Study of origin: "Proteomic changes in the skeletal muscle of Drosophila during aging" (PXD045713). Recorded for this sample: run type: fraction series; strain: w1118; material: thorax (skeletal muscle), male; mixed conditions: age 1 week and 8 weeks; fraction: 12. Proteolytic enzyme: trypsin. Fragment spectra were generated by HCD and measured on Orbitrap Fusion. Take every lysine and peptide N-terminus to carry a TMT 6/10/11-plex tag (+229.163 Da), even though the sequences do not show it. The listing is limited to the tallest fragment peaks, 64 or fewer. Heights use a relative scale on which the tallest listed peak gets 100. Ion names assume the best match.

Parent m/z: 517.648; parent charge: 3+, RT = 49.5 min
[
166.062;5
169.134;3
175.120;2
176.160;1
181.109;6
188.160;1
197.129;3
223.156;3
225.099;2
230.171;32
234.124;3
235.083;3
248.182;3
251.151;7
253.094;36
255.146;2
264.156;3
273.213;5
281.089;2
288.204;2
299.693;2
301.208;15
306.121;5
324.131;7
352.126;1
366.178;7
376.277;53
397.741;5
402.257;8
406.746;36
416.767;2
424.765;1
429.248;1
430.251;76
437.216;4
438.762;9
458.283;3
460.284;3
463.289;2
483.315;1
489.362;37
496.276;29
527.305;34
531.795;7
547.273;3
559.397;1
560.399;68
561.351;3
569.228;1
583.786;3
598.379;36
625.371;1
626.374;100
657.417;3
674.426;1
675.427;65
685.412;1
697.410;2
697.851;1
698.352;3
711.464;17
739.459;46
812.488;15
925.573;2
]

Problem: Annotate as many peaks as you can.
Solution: [(376.277, "y1 +K"), (489.362, "y2 +L"), (560.399, "y3 +A"), (675.427, "y4 +D"), (812.488, "y5 +H"), (406.746, "y5(2+)"), (925.573, "y6 +I"), (463.289, "y6(2+)"), (561.351, "y8(2+) +PV"), (301.208, "b1 +A"), (430.251, "b2 +E"), (527.305, "b3 +P"), (626.374, "b4 +V"), (739.459, "b5 +I"), (438.762, "b6(2+) +H"), (496.276, "b7(2+) +D"), (531.795, "b8(2+) +A"), (657.417, "y4-18"), (397.741, "y5-18(2+)"), (273.213, "a1"), (402.257, "a2"), (598.379, "a4"), (711.464, "a5"), (169.134, "int(PV-28)"), (197.129, "int(PV)"), (223.156, "int(IH-28)"), (225.099, "int(HD-28)"), (251.151, "int(IH)"), (253.094, "int(HD)"), (324.131, "int(HDA)"), (366.178, "int(IHD)"), (437.216, "int(IHDA)"), (230.171, "tag ion")]

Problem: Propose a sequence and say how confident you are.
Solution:
- AEPVIHDALK 0.99

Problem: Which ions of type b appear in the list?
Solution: b1, b2, b3, b4, b5, b6, b7 and b8.

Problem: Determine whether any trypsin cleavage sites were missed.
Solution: None were missed.

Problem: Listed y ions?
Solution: y1, y2, y3, y4, y5, y6 and y8.